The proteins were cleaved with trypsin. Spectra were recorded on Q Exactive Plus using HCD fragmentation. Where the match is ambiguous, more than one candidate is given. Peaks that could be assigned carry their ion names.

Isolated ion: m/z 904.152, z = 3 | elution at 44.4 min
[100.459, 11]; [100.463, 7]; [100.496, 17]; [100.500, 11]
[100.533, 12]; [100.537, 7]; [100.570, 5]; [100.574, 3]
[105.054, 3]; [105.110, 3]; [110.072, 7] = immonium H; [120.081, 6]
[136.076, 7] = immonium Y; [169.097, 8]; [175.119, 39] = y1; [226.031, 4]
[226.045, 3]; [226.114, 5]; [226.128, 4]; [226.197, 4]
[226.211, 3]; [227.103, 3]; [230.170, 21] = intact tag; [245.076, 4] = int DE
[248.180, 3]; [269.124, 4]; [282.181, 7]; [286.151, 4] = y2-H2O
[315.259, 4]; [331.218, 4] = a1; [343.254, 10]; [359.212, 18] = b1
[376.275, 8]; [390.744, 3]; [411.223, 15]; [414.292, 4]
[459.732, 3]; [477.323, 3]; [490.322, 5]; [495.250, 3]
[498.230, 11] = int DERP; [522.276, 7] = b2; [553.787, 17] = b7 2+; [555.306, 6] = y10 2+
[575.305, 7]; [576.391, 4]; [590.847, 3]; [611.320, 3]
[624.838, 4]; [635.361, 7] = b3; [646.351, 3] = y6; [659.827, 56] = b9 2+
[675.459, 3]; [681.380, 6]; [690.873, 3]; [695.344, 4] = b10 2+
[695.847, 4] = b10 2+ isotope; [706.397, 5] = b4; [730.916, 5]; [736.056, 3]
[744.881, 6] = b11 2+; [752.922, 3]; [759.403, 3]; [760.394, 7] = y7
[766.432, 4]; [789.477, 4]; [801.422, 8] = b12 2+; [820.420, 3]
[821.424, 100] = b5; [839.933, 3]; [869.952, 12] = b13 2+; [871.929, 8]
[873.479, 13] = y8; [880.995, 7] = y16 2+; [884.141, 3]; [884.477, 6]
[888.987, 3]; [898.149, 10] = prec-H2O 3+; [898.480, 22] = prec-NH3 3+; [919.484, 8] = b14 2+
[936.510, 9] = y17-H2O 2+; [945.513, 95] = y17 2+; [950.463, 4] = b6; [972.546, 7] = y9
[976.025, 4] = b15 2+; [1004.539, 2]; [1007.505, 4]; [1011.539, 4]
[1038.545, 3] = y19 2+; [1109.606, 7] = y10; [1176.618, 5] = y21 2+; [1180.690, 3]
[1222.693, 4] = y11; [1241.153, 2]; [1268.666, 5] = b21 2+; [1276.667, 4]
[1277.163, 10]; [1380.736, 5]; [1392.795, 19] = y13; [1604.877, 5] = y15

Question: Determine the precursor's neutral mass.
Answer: The expression (m/z − 1.00728) × 3 evaluates to 2709.434 Da.

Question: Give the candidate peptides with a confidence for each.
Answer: (tmt)-EYLADERPDAVIHVLNASALER - confident

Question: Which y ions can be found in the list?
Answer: y1, y6, y7, y8, y9, y10, y11, y13, y15, y16, y17, y19 and y21.

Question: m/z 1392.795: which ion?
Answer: Assignment for m/z 1392.795: y13, i.e. the last 13 residues (AVIHVLNASALER), charge 1+.

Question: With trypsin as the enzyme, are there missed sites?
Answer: Zero missed sites.

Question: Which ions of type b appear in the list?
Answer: b1, b2, b3, b4, b5, b6, b7, b9, b10, b11, b12, b13, b14, b15 and b21.